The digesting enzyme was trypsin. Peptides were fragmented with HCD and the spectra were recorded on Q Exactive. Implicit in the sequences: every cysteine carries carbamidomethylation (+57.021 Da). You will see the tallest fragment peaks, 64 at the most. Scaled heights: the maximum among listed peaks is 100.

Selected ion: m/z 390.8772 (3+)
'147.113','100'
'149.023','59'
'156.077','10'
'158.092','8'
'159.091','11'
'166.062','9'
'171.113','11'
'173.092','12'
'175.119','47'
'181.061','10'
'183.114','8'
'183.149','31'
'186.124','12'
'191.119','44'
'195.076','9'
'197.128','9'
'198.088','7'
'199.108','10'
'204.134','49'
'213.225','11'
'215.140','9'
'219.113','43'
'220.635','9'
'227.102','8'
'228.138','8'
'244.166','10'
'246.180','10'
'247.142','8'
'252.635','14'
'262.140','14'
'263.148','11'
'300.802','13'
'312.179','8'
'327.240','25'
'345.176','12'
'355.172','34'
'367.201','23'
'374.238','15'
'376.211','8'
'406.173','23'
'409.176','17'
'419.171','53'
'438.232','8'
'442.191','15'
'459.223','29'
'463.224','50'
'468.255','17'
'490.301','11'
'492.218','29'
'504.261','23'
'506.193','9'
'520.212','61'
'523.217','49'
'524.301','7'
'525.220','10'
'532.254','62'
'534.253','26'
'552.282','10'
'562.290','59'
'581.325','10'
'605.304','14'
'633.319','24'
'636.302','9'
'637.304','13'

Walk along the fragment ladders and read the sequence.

For precursor m/z 390.8772 and charge 3+: neutral mass 1169.610 Da.

y ions in order from the C-terminus, measured from water plus a proton (19.018):
y1 147.113: +128.095 = K
y2 204.134: +57.021 = G
y3 367.201: +163.067 = Y
y4 438.232: +71.031 = A
y5 552.282: +114.050 = N
Last y ion to MH+: 618.34 = a gap (residues unknown)

b series from the N-terminal end, starting value H+ (1.007):
b? 327.240: +326.233 = a gap (residues unknown)
b? 490.301: +163.061 = Y

The complement of y 552.282 lies 129.04 from b 490.301: E

Together the steps give [gap 326.233]YENAYGK, with each open stretch written as its mass.

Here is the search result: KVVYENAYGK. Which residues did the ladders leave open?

326.233: KVV, 326.232 by calculation
Peptide mass: 1169.608 Da (calculated).

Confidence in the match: 0.99
Identified fragments:
147.113	y1
186.124	y2-H2O
204.134	y2
327.240	b3
367.201	y3
438.232	y4
463.224	y8-H2O++
490.301	b4
552.282	y5
Likely interfering peptide: M[+15.9949]RDILNM[+15.9949]DK/3 at m/z 389.86, with y2 262.140, y3 409.176, b3 419.171, y4 523.217, b4 532.254, y5 636.302